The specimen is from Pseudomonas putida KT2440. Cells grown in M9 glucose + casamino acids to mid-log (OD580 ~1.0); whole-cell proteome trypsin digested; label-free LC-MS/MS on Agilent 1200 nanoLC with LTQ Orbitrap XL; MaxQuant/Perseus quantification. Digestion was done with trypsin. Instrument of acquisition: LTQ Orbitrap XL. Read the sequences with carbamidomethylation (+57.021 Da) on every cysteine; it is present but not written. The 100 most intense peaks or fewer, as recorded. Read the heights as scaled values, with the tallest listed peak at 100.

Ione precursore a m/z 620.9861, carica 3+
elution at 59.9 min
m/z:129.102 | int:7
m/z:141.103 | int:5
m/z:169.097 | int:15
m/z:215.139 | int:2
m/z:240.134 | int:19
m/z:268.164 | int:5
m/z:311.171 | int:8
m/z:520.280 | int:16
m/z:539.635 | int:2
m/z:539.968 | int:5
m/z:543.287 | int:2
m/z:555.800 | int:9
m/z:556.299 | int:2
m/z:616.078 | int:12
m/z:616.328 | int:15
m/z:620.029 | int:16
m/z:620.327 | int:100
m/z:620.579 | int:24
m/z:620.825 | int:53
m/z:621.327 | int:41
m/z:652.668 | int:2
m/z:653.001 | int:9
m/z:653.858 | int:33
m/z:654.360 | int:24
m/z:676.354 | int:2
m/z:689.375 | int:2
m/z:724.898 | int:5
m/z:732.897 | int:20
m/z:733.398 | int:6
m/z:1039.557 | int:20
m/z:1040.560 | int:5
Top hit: DEPAAAPVAPAAEKPAAER
Estimated confidence: 90%
Formula: C80H129N23O28
Precursor mass error: -0.7 ppm
Share of listed intensity explained: 35%
Bond coverage: 6 of 18
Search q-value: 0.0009
From protein: Ribonuclease E (rne, Q88LM4)
Location: 576-594
Measured neutral mass: 1859.936 Da
Matched peaks: y5+ (543.287), y10+ (1039.557), y10++ (520.280), y11++ (555.800), y13++ (653.858), y14++ (689.375), y15++ (724.898), int(PA-CO) (141.103), int(PA) (169.097), int(PAA) (240.134), int(APV) (268.164), int(PAAA) (311.171), y11++ isotope (556.299), y13++ isotope (654.360), y10+ isotope (1040.560)